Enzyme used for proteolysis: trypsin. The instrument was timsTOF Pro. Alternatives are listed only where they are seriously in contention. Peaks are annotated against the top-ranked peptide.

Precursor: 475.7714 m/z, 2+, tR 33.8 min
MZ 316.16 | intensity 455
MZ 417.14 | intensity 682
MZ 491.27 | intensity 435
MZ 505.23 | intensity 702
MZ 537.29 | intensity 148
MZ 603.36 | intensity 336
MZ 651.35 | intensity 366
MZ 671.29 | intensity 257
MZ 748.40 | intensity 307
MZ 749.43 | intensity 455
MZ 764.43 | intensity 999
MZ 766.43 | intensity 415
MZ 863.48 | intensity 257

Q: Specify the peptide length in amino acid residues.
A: Number of residues: 8.

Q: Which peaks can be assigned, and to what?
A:
537.29,y4
651.35,y5
764.43,y6
863.48,y7

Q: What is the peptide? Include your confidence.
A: SVINQYVK [confident]

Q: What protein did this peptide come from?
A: B12 binding domain-containing protein (SAMN05444388_10338, A0A1M7E117), residues 247 to 254 (other genes whose proteins hold it: 1).

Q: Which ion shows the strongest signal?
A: m/z: 764.43 | Ion: y6 | Description: the last 6 residues (INQYVK), charge 1+

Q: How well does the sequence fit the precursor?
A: We calculate m/z 475.7689, so the error is +5.2 ppm.